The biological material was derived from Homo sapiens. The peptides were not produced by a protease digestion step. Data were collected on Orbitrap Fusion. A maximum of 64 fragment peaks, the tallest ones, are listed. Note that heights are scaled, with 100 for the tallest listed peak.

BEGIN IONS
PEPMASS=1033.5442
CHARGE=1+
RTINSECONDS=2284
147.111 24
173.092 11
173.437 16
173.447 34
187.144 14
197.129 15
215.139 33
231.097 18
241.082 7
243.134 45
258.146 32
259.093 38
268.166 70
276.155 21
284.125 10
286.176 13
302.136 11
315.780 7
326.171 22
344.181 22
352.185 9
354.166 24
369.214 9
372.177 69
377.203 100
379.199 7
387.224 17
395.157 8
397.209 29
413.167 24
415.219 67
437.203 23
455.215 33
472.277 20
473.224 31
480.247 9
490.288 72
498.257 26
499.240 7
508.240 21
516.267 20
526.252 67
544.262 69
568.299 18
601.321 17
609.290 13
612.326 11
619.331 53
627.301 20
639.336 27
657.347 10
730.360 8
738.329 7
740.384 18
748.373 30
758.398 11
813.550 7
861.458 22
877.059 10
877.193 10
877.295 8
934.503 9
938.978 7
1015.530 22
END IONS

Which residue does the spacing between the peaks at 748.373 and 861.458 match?
The observed gap, 113.085, agrees with the residue mass of leucine or isoleucine (L/I), 113.084.

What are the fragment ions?
377.203: y3
490.288: y4
544.262: b5
372.177: int. IEE
415.219: b4
526.252: b5-H2O
619.331: y5
243.134: int. IE
259.093: int. EE
215.139: int. TI
258.146: y2-H2O
473.224: int. TIEE
748.373: y6
397.209: b4-H2O
639.336: b6-H2O
147.111: y1
354.166: int. IEE-H2O
1015.530: precursor-H2O
344.181: int. TIE
861.458: y7
326.171: int. TIE-H2O
276.155: y2
516.267: a5
472.277: y4-H2O
740.384: b7-H2O
231.097: int. TE
601.321: y5-H2O
387.224: a4
197.129: int. TI-H2O
187.144: int. TI-CO
286.176: b3
173.092: b2
758.398: b7
657.347: b6
730.360: y6-H2O
241.082: int. EE-H2O

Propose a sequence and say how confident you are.
ATIEELTEK
Confidence: 99%
Lower-ranked matches: nothing close

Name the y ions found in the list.
y1, y2, y3, y4, y5, y6 and y7.

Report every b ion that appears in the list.
b2, b3, b4, b5, b6 and b7.